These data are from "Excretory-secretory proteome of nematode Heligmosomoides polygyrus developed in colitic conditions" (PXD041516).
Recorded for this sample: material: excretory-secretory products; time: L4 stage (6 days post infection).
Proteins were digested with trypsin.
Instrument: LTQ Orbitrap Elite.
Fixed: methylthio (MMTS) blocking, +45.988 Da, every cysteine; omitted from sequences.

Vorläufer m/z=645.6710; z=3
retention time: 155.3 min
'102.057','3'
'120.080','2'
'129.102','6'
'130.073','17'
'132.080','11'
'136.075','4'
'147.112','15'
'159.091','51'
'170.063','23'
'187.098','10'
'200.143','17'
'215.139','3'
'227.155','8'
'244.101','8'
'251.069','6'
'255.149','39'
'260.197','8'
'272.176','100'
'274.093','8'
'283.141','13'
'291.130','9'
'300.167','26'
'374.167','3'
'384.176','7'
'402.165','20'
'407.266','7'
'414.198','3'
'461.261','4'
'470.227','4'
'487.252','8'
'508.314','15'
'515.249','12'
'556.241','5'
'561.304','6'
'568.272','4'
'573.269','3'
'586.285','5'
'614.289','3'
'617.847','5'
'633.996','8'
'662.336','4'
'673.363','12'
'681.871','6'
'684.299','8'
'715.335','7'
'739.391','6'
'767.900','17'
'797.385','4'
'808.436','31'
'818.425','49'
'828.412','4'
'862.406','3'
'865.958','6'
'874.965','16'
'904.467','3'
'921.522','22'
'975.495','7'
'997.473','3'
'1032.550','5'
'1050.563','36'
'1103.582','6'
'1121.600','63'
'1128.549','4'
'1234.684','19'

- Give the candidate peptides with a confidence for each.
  {"WLTGDQLAELYHTFIK": "99%"}

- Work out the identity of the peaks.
  147.11 [y1], 260.20 [y2], 407.27 [y3], 508.31 [y4], 808.44 [y6], 921.52 [y7], 461.26 [y7²⁺], 1050.56 [y8], 1121.60 [y9], 561.30 [y9²⁺], 1234.68 [y10], 617.85 [y10²⁺], 681.87 [y11²⁺], 739.39 [y12²⁺], 767.90 [y13²⁺], 818.43 [y14²⁺], 874.97 [y15²⁺], 300.17 [b2], 573.27 [b5], 129.10 [y1-H2O], 1032.55 [y8-H2O], 1103.58 [y9-H2O], 673.36 [y11-NH3²⁺], 865.96 [y15-H2O²⁺], 684.30 [b6-NH3], 797.39 [b7-NH3], 997.47 [b9-NH3], 272.18 [a2], 215.14 [int. LT], 402.17 [int. TGDQ], 414.20 [int. GDQL], 120.08 [imm F], 136.08 [imm Y], 159.09 [imm W]

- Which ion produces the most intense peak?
  m/z 272.176 is assigned as a2, that is, the first 2 residues (WL), charge 1+, minus CO.

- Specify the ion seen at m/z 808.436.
  m/z 808.436 is assigned as y6, that is, the last 6 residues (YHTFIK), charge 1+.

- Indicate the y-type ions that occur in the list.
  y1, y2, y3, y4, y6, y7, y8, y9, y10, y11, y12, y13, y14 and y15.

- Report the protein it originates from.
  Enolase (HPBE_LOCUS19274, A0A183GB30), residues 240 to 255.